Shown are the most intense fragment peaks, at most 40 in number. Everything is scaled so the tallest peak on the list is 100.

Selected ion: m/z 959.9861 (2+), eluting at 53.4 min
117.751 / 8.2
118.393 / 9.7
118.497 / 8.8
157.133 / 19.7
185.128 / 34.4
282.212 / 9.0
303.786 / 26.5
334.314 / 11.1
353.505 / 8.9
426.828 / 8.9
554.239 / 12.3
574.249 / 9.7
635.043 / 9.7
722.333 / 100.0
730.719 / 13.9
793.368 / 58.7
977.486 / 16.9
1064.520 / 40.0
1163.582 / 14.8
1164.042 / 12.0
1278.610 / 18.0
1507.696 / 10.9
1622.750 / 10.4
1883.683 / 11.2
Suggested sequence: AILNTQDVSAIAPADYEK
Confidence: high, 90%
Chemical formula: C84H135N21O30
Calculated mass: 1917.9684 Da
Mass error: -5.6 ppm
Explained intensity: 67%
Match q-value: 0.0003
Source protein: Uncharacterized protein LOC116303960 (LOC116303960, A0A6P8IT64)
Location: 884-901
Precursor neutral mass: 1917.958 Da
Specificity: one end was not made by the enzyme
Residues the ladder does not order: A1-I2, L3-N4, T5-Q6, A10-I11, P13-A14, D15-K18
Ions assigned: 157.13 is a2 | 185.13 is b2 | 554.24 is y4 | 722.33 is y6 | 793.37 is y7 | 977.49 is y9 | 1064.52 is y10 | 1163.58 is y11 | 1278.61 is y12 | 1507.70 is y14

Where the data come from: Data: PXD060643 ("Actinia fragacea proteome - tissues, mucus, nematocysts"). The biological source of the sample is Actinia fragacea. Digestion: trypsin. The fragmentation method was HCD, and the measurements were made on Q Exactive HF.